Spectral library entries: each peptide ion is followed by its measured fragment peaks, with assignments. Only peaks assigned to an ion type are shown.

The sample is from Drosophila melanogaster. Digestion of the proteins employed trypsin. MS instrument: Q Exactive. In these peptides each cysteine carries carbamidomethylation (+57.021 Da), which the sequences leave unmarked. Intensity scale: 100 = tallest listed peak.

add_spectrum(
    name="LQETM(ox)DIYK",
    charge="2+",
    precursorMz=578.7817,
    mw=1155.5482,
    m_z=np.array([1026.449, 915.416, 897.399, 851.418, 786.368, 538.288, 513.235, 493.161, 423.262, 364.118, 310.177, 242.149, 225.124, 214.154, 147.112, 136.076, 130.087, 129.102, 102.055, 101.070]),
    h=np.array([100, 95, 8, 60, 27, 11, 26, 5, 28, 8, 44, 68, 50, 5, 38, 20, 21, 35, 4, 8]),
    ann=["y8-NH3", "y7", "y7-H2O", "y7-CH4SO", "y6", "y4", "y8-H2O++", "int ETM(ox)D", "y3", "int TM(ox)D", "y2", "b2", "b2-NH3", "a2", "y1", "immonium Y", "y1-NH3", "y1-H2O", "immonium E", "immonium Q"]
)
Assignment confidence: confident

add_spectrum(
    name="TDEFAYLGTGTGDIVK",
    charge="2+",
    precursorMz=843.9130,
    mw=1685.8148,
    m_z=np.array([1194.635, 1123.596, 960.535, 847.451, 829.446, 790.430, 727.289, 709.279, 699.297, 689.380, 632.357, 564.227, 546.217, 536.232, 531.313, 493.194, 463.180, 392.145, 382.177, 374.132, 359.266, 348.154, 346.124, 330.143, 328.113, 277.117, 249.122, 246.181, 245.076, 219.112, 217.082, 199.071, 189.087, 147.112, 136.075, 130.086, 129.102, 120.081, 102.055]),
    h=np.array([19, 53, 54, 100, 7, 16, 8, 7, 2, 18, 4, 10, 9, 5, 6, 11, 4, 7, 2, 2, 8, 3, 26, 3, 5, 6, 4, 5, 8, 5, 27, 3, 6, 6, 10, 5, 4, 6, 2]),
    ann=["y12", "y11", "y10", "y9", "y9-H2O", "y8", "b6", "b6-H2O", "a6", "y7", "y6", "b5", "b5-H2O", "a5", "y5", "b4", "int DEFA", "int DEF", "int FAY", "int DEF-H2O", "y3", "int EFA", "b3", "int EFA-H2O", "b3-H2O", "int EF", "int EF-CO", "y2", "int DE", "int FA", "b2", "b2-H2O", "a2", "y1", "immonium Y", "y1-NH3", "y1-H2O", "immonium F", "immonium E"]
)
Assignment confidence: confident